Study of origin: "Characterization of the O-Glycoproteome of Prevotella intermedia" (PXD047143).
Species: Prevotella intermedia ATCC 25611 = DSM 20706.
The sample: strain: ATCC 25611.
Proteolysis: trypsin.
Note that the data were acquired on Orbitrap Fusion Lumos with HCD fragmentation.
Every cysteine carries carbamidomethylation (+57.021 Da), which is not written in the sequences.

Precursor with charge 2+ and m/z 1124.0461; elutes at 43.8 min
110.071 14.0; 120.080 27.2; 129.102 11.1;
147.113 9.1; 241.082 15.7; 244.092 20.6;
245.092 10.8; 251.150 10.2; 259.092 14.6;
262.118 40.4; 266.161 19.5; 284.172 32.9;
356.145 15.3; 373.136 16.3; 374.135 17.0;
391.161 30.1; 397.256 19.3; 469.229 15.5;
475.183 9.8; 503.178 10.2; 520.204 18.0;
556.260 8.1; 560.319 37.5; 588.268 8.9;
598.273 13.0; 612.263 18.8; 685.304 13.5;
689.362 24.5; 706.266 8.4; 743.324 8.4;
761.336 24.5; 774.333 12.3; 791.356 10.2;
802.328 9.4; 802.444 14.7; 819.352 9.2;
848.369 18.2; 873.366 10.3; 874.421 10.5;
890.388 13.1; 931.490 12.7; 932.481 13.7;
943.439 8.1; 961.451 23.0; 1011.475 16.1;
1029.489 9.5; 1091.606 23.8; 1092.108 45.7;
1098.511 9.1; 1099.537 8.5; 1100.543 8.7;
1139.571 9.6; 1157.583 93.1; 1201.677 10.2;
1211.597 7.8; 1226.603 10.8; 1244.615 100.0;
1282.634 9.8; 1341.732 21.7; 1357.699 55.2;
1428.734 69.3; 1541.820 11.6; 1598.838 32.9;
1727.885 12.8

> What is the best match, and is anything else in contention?
FNEEEGLALSPEEIEYLHK
Probability: 0.99

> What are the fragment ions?
Imm-H at 110.071 | Imm-F at 120.080 | y1-H2O at 129.102 | y1 at 147.113 | internal-EE-H2O at 241.082 | internal-NE at 244.092 | b2-NH3 at 245.092 | internal-LH at 251.150 | internal-EE at 259.092 | b2 at 262.118 | y2-H2O at 266.161 | y2 at 284.172 | internal-PEE at 356.145 | internal-NEE at 373.136 | b3-NH3 at 374.135 | b3 at 391.161 | y3 at 397.256 | internal-PEEI at 469.229 | b4-NH3 at 503.178 | b4 at 520.204 | y4 at 560.319 | internal-PEEIE at 598.273 | y5 at 689.362 | b6 at 706.266 | internal-PEEIEY at 761.336 | a7 at 791.356 | b7-NH3 at 802.328 | y6 at 802.444 | b7 at 819.352 | b8-NH3 at 873.366 | b8 at 890.388 | y7 at 931.490 | y9-H2O at 1139.571 | y9 at 1157.583 | y10-H2O at 1226.603 | y10 at 1244.615 | y11 at 1357.699 | y12 at 1428.734 | y13 at 1541.820 | y14 at 1598.838 | y15 at 1727.885

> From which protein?
Phosphoribosylformylglycinamidine synthase (purL, A0A2G8IAN7), residues 125 to 143.